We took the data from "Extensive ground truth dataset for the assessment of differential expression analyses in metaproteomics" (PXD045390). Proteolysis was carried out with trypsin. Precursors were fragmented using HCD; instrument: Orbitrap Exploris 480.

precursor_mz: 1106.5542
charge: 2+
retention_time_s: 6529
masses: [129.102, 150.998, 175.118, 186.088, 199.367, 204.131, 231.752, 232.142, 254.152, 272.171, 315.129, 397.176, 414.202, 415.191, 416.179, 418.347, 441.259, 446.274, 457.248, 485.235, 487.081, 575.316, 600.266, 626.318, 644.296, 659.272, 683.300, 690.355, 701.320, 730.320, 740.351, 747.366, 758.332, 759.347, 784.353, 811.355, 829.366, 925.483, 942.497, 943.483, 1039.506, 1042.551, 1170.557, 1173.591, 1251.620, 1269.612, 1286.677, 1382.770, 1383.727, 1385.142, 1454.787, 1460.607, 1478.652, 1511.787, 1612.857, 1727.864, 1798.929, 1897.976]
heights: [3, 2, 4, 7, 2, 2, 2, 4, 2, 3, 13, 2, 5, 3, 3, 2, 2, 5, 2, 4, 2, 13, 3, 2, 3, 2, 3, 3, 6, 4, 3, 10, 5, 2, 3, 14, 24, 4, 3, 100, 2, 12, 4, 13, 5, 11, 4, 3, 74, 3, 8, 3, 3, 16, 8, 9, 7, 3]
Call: GQEVADTGAPIMVPVGN[Deamidated]ETLGR (0.99)
Elemental formula: C93H154N26O34S; Calculated monoisotopic mass: 2211.0841 Da; Cleavages seen: 18 of 21; Residues whose order the peaks leave open: G1-Q2, P14-V15, T19-L20
Fragment ions: y(9) at 943.483, y(13) at 1383.727, b(9) at 829.366, y(15) at 1511.787, b(9)-H2O at 811.355, y(11) at 1173.591, b(3) at 315.129, y(5) at 575.316, y(10) at 1042.551, b(13) at 1269.612, y(7) at 747.366, y(17) at 1727.864, y(14) at 1454.787, y(16) at 1612.857, y(18) at 1798.929, b(2) at 186.088, b(7) at 701.320, b(8) at 758.332, b(13)-H2O at 1251.620, y(4) at 446.274, b(4) at 414.202, b(12) at 1170.557, b(5) at 485.235, y(2) at 232.142, y(12) at 1286.677, y(9)-H2O at 925.483, y(1) at 175.118, b(6) at 600.266, y(6) at 690.355, y(19) at 1897.976, b(7)-H2O at 683.300, b(4)-NH3 at 397.176, b(11) at 1039.506, internal PVG at 254.152